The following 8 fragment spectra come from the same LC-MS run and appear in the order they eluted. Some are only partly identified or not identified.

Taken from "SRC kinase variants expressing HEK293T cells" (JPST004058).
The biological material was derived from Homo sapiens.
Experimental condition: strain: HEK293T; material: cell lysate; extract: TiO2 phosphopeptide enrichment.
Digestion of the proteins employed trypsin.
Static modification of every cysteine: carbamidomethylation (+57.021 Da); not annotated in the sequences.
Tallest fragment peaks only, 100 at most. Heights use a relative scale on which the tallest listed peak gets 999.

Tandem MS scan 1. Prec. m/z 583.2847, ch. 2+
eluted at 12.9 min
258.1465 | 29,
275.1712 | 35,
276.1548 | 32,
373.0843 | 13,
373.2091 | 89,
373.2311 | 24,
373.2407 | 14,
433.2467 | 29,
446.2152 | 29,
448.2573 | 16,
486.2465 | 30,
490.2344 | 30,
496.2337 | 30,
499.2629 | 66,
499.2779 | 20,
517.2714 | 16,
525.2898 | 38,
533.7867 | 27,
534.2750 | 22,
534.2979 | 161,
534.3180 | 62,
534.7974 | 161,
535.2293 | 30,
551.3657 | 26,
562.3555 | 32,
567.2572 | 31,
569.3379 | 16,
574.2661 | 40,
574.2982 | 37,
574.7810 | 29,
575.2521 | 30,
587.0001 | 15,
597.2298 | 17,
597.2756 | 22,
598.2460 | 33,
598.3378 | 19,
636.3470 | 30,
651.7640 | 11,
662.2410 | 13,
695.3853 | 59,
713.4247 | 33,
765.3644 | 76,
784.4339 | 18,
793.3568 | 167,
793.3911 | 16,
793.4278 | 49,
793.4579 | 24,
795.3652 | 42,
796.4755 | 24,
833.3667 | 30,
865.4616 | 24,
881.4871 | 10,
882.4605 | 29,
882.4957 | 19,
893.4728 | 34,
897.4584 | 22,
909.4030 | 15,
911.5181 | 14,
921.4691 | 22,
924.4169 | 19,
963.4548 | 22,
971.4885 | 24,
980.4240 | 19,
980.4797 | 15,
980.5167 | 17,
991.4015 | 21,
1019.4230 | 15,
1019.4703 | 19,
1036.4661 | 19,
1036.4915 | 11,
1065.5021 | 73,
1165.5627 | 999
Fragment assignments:
258.1465 y2-H2O
276.1548 y2
373.2091 y3
490.2344 y8(2+)
499.2629 b5-H3PO4
534.2979 p-H3PO4(2+)
534.7974 p-H3PO4(2+) M+1
569.3379 y5
574.7810 p-NH3(2+)
597.2298 b5
695.3853 b7-H3PO4
765.3644 a7
793.3568 b7
881.4871 y8-H3PO4
921.4691 b9-H3PO4
1019.4703 b9
1165.5627 p
Ranking:
* SVSRS(ph)PVPEK (prob. 0.70)
* SVS(ph)RSPVPEK (prob. 0.25)

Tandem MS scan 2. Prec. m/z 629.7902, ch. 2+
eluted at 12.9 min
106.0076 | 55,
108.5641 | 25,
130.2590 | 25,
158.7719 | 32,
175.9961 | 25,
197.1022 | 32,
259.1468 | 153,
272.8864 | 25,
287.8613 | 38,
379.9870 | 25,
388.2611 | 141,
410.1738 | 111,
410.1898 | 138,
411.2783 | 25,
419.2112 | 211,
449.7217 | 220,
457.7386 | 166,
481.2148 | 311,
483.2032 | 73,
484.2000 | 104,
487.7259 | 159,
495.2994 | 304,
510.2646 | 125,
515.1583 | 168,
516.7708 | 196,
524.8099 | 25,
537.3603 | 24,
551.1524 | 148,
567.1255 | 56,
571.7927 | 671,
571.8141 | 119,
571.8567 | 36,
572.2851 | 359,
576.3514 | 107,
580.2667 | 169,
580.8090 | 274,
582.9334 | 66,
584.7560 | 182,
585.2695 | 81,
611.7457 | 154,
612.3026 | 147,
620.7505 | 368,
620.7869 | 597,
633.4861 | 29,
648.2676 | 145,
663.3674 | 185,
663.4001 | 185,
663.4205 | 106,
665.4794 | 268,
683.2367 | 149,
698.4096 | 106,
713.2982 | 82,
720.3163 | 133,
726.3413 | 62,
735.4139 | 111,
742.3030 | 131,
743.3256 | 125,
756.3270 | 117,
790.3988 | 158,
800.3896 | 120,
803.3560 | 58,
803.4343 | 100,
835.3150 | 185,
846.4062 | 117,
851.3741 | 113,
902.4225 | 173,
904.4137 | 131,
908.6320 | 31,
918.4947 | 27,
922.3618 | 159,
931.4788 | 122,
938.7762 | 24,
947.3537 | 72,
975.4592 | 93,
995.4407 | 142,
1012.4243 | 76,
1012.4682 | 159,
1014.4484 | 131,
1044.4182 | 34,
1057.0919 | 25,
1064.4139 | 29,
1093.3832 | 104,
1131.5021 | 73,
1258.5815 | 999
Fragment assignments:
388.2611 y3
516.7708 y10-H3PO4(2+)
580.8090 p-H3PO4(2+)
585.2695 b6-H3PO4
620.7869 p-H2O(2+)
663.3674 y6
683.2367 b6
803.4343 y8-H3PO4
931.4788 y9-H3PO4
1012.4243 y9-NH3
Ranking:
* QTQS(ph)ASSTLQK (prob. 0.85)
* something else (prob. 0.15)
Modifications: phosphorylation on S4; Elemental formula: C47H84N15O23P; Residues whose order the peaks leave open: Q1-A5, S7-T8, L9-K11

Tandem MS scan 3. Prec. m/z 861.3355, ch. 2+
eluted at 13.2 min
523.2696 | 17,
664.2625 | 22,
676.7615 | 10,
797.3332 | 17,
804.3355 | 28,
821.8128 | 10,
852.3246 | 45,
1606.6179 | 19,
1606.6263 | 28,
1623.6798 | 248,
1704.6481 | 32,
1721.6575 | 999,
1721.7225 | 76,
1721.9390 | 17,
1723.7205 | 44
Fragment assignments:
852.3246 p-H2O(2+)
1606.6263 y13
1721.6575 p
Ranking:
* DYGHSSSRDDY(ph)PSR (prob. 0.25)
* DY(ph)GHSSSRDDYPSR (prob. 0.15)
* DYGHSSS(ph)RDDYPSR (prob. 0.05)
* DYGHS(ph)SSRDDYPSR (prob. 0.05)
* something else (prob. 0.50)

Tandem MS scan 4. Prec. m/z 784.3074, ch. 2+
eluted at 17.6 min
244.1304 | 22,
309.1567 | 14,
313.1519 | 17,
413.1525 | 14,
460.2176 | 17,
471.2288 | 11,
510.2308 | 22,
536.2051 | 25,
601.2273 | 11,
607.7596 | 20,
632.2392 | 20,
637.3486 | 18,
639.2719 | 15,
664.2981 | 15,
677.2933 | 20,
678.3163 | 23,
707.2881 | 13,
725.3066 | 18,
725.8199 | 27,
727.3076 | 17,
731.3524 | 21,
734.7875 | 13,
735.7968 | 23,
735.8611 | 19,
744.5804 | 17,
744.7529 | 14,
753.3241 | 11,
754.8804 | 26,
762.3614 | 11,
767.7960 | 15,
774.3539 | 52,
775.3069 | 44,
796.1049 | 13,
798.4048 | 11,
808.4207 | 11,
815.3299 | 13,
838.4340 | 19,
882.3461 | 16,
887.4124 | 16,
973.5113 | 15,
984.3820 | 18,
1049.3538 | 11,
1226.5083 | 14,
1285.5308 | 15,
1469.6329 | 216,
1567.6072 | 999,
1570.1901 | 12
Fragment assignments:
244.1304 b2
313.1519 b3-H3PO4
460.2176 b4-H3PO4
510.2308 y4
639.2719 y5
753.3241 y6
775.3069 p-H2O(2+)
882.3461 y7
1226.5083 y10-H3PO4
1567.6072 p
Ranking:
* KDS(ph)FQENEDGYR (prob. 0.90)
Modifications: phosphorylation on S3; Elemental formula: C62H91N18O28P; Residues whose order the peaks leave open: K1-D2, S3-Q5, D9-R12

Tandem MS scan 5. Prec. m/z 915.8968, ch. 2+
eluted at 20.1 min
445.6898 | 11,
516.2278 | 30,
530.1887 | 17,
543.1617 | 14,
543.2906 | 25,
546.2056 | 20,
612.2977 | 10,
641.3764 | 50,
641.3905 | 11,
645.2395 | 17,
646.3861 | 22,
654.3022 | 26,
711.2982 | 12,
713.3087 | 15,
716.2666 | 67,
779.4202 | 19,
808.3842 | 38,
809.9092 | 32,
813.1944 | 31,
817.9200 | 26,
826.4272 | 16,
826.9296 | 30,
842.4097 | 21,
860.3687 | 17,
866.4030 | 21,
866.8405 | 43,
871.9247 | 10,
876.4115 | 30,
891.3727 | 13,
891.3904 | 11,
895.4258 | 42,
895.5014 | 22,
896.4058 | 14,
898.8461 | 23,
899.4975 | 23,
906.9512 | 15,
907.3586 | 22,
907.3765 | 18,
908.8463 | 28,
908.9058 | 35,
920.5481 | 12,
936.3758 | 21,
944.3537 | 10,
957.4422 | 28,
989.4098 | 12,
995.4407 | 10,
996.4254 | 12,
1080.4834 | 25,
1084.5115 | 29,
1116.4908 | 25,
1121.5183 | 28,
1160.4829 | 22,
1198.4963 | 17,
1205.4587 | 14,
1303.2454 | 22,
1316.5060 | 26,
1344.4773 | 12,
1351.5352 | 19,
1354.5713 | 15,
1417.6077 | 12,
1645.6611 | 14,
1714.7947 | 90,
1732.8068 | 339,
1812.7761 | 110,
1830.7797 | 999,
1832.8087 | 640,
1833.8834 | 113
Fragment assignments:
543.2906 b5
612.2977 b6-H3PO4
641.3905 y6
808.3842 y7
895.4258 y8
907.3765 p-NH3(2+)
936.3758 b8
1121.5183 y10
1344.4773 b12
1830.7797 p
Ranking:
* VTNDIS(ph)PESS(ph)PGVGRR (prob. 0.70)
* VT(ph)NDISPESS(ph)PGVGRR (prob. 0.10)
* something else (prob. 0.20)

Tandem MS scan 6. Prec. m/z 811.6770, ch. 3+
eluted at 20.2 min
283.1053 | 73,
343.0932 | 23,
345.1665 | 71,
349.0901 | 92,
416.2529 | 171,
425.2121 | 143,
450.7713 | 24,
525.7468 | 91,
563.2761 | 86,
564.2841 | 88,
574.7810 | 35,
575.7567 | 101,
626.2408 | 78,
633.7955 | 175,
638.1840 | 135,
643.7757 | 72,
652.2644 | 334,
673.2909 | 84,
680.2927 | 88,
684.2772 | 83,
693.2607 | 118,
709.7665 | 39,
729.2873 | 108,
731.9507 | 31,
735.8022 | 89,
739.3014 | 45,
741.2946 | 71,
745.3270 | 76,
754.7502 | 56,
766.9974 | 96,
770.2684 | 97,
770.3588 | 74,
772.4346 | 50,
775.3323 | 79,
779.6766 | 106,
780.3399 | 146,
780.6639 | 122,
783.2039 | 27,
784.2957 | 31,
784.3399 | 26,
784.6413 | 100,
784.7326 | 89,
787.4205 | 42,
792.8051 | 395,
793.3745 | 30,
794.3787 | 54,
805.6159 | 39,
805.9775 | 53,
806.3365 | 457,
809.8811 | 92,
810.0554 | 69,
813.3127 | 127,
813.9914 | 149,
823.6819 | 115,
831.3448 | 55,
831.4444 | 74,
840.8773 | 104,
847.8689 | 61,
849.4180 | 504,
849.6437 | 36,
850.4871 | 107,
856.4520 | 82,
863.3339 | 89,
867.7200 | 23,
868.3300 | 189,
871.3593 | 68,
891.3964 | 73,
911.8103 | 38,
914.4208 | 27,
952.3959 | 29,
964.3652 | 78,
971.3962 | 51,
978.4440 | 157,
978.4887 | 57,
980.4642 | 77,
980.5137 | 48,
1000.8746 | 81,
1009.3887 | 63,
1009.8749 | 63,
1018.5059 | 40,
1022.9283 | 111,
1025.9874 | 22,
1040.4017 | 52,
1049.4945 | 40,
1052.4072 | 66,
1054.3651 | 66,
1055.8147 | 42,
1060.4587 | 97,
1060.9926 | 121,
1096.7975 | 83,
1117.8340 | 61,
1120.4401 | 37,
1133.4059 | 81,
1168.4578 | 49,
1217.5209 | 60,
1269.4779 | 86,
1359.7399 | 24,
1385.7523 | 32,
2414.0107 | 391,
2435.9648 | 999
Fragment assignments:
416.2529 y4
425.2121 y8(2+)
563.2761 y5
626.2408 b11-H2O(2+)
643.7757 b12-H3PO4(2+)
652.2644 b5
680.2927 y19(3+)
739.3014 b6
770.3588 b7-H3PO4
784.2957 b14-NH3(2+)
792.8051 b14(2+)
847.8689 y16(2+)
849.4180 y8
863.3339 b16-NH3(2+)
868.3300 b7
964.3652 b8-H2O
978.4440 y9
1000.8746 b18-NH3(2+)
1009.3887 b18(2+)
1049.4945 y10
1168.4578 b10
1269.4779 b11
Ranking:
* RAS(ph)WASENGETDAEGTQM(ox)TPAK (prob. 0.90)
Modifications: phosphorylation on S3 and oxidation on M18; Elemental formula: C95H150N29O42PS; Residues whose order the peaks leave open: R1-S3, W4-A5, N8-E10, G15-Q17, T19-K22

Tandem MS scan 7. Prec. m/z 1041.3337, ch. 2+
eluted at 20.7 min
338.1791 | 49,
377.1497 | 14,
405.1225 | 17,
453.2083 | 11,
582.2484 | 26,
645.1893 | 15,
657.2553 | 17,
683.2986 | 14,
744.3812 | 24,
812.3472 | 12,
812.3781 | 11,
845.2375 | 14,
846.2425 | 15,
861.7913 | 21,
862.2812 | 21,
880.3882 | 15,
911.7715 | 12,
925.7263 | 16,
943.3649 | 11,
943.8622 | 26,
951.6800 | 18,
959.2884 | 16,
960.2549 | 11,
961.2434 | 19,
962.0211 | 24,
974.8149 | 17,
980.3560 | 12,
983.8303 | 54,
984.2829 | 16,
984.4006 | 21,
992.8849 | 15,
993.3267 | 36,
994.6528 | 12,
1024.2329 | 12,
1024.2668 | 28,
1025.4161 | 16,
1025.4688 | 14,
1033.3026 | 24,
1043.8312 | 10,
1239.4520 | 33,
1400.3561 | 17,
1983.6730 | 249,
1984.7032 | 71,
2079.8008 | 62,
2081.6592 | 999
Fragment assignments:
338.1791 y2
377.1497 b3
453.2083 y3
582.2484 y4
683.2986 y5
812.3472 y6
845.2375 b7
846.2425 b7 M+1
861.7913 y14-H3PO4(2+)
862.2812 b8-H3PO4
959.2884 y15-NH3(2+)
960.2549 b8
2081.6592 p
Ranking:
* FNDS(ph)EGDDT(ph)EETEDYR (prob. 0.90)
Modifications: phosphorylation on S4 and phosphorylation on T9; Elemental formula: C77H110N20O44P2; Residues whose order the peaks leave open: F1-D3, S4-D7, T9-E10, Y15-R16

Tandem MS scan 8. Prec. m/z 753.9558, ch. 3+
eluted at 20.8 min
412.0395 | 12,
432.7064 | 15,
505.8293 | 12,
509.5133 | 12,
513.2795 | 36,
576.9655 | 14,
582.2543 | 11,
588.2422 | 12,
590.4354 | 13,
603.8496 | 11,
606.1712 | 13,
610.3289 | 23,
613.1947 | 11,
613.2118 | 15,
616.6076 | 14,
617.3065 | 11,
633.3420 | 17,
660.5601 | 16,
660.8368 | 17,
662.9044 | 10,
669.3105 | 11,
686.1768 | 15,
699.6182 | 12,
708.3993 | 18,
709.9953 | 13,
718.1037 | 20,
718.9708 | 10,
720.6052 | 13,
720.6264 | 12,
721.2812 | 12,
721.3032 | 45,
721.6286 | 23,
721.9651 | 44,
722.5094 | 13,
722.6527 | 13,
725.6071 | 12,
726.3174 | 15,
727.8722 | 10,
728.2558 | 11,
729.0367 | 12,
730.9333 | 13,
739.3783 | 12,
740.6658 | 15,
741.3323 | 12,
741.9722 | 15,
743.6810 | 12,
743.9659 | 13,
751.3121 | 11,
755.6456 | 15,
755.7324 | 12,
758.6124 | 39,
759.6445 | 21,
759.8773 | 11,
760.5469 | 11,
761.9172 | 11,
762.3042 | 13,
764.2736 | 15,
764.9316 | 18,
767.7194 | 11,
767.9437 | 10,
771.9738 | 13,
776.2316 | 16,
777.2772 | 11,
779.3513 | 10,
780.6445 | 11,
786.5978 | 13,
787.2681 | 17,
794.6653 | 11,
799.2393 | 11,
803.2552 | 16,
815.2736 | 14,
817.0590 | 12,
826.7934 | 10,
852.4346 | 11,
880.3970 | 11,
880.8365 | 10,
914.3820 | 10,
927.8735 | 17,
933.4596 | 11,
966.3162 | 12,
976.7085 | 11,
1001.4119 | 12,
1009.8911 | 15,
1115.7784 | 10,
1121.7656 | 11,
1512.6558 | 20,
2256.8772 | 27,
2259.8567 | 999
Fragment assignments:
513.2795 y5
588.2422 y11(2+)
610.3289 y6
721.3032 p-H3PO4(3+)
762.3042 y14(2+)
914.3820 y8
927.8735 y17(2+)
1001.4119 y9
2259.8567 p
Ranking:
* S(ph)HTPSFTSCSSSHS(ph)PPGPSR (prob. 0.70)
* SHT(ph)PSFTSCSSSHS(ph)PPGPSR (prob. 0.15)
* something else (prob. 0.15)